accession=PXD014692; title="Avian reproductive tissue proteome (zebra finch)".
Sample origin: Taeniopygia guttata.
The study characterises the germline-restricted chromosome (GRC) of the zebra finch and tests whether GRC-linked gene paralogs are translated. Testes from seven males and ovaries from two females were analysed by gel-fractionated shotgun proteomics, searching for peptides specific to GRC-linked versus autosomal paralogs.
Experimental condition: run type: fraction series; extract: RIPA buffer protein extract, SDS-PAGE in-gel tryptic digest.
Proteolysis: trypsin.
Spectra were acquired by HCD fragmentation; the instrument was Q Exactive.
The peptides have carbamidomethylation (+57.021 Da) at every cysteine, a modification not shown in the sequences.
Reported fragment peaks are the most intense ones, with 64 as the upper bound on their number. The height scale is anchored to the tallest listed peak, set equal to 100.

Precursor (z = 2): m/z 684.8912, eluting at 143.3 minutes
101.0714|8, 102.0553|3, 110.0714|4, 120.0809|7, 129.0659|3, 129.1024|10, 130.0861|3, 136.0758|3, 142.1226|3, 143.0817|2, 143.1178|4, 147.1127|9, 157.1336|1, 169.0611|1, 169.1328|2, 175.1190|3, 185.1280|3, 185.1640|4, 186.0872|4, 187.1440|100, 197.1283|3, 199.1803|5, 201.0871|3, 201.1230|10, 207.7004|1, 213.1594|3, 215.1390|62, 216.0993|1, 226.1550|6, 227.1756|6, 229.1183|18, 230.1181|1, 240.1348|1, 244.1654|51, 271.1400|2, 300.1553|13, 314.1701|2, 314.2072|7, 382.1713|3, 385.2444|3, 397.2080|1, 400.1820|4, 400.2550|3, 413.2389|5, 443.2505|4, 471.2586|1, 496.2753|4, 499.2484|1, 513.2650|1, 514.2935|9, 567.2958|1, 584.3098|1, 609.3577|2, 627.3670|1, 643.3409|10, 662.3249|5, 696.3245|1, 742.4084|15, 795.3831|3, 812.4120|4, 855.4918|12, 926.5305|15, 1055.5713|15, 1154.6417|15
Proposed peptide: TIVEALVENGVPK
How sure: 99%
Modified residues: none | Explained intensity: 79% | Backbone bonds with an ion: 8 of 12 | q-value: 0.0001 | Order not fixed by the main ion series: T1-I2, A5-L6, E8-N9, G10-V11
Annotated peaks: 102.0553 is immonium E; 129.1024 is y(1)-H2O; 130.0861 is y(1)-NH3; 147.1127 is y(1); 157.1336 is int(AL-CO); 185.1280 is int(AL); 185.1640 is int(IV-CO); 187.1440 is a(2); 197.1283 is b(2)-H2O; 201.0871 is int(EA); 201.1230 is int(VE-CO); 213.1594 is int(IV); 215.1390 is b(2); 226.1550 is y(2)-H2O; 229.1183 is int(VE); 244.1654 is y(2); 271.1400 is int(NGV); 300.1553 is int(VEA); 314.1701 is int(EAL); 314.2072 is b(3); 400.1820 is int(VENG); 400.2550 is y(4); 413.2389 is int(IVEA); 443.2505 is b(4); 496.2753 is b(5)-H2O; 609.3577 is b(6)-H2O; 627.3670 is b(6); 643.3409 is y(6); 742.4084 is y(7); 926.5305 is y(9); 1055.5713 is y(10); 1154.6417 is y(11)